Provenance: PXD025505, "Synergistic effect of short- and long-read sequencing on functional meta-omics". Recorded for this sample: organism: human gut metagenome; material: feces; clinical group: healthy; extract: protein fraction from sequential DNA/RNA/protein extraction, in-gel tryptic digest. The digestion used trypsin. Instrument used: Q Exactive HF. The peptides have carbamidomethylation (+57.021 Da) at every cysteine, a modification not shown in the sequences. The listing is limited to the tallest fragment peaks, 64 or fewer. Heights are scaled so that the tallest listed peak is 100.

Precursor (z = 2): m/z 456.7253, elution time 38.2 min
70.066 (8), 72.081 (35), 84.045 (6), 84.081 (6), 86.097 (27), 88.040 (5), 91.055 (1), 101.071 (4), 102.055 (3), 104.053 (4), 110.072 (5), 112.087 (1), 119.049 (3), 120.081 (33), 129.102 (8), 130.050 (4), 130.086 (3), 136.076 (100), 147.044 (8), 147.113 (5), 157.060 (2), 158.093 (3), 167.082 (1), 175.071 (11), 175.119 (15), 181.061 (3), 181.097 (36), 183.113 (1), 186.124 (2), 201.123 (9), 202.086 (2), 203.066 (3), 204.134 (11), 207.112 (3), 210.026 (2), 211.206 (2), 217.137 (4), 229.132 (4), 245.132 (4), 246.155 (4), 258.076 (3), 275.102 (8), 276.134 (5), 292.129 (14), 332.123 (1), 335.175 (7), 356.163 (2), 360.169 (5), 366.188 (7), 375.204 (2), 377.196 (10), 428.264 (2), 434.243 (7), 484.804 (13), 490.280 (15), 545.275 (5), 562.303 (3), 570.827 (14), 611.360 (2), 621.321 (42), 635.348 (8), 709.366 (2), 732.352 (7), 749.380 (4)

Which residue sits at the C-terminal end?
Residue: arginine (R).

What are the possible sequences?
YQMIMAR
Chance of being right: 99%

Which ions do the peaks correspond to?
- 84.045: imm. Q-NH3
- 86.097: imm. L/I
- 101.071: imm. Q
- 104.053: imm. M
- 112.087: imm. R-NH3
- 136.076: imm. Y
- 158.093: y1-NH3+
- 175.119: y1+
- 217.137: MI-CO internal
- 229.132: y2-NH3+
- 245.132: MI internal
- 246.155: y2+
- 275.102: b2-NH3+
- 292.129: b2+
- 360.169: y3-NH3+
- 377.196: y3+
- 490.280: y4+
- 621.321: y5+
- 732.352: y6-NH3+
- 749.380: y6+